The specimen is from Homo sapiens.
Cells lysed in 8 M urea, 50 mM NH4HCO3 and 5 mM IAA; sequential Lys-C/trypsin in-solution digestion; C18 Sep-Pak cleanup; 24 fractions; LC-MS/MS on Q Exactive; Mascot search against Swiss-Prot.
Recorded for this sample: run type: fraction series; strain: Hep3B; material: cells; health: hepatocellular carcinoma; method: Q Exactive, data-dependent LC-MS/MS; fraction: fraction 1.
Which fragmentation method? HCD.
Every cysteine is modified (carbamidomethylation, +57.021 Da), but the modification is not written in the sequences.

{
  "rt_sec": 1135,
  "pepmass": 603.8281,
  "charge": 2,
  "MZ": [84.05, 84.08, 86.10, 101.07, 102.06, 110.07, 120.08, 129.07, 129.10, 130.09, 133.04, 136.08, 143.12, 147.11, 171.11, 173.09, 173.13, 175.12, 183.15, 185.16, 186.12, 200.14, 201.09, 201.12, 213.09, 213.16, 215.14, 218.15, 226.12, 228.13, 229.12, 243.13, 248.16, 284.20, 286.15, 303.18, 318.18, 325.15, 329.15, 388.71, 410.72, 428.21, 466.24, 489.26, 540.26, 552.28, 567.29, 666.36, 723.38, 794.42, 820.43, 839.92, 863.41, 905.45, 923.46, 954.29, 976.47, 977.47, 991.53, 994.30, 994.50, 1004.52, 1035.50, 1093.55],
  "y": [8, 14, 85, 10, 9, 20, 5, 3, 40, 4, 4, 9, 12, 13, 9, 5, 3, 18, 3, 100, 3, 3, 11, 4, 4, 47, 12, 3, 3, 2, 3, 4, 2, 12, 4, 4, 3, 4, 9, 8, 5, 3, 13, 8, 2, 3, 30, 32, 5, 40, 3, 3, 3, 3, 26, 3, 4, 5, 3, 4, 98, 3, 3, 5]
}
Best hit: LVAEQVTYQR
ID confidence: 99%
Not ruled out: none
Formula: C53H87N15O17; Theoretical neutral mass: 1205.6404 Da; Mass error: +1.0 ppm; Taxon: Homo sapiens; Neutral mass: 1205.642 Da; Residues the ladder does not order: L1-V2
Assigned peaks: 84.05 -> E-H2O immonium, 86.10 -> L/I immonium, 101.07 -> Q immonium, 102.06 -> E immonium, 136.08 -> Y immonium, 143.12 -> int(VA-CO), 171.11 -> int(VA), 173.09 -> int(AE-CO), 173.13 -> int(VT-CO), 175.12 -> y1, 185.16 -> a2, 200.14 -> int(QV-CO), 201.09 -> int(AE), 201.12 -> int(VT), 213.16 -> b2, 228.13 -> int(QV), 284.20 -> b3, 286.15 -> y2-NH3, 303.18 -> y2, 329.15 -> int(AEQ), 388.71 -> y6-H2O++, 428.21 -> int(VAEQ), 466.24 -> y3, 567.29 -> y4, 666.36 -> y5, 794.42 -> y6, 905.45 -> y7-H2O, 923.46 -> y7, 977.47 -> y8-NH3, 994.50 -> y8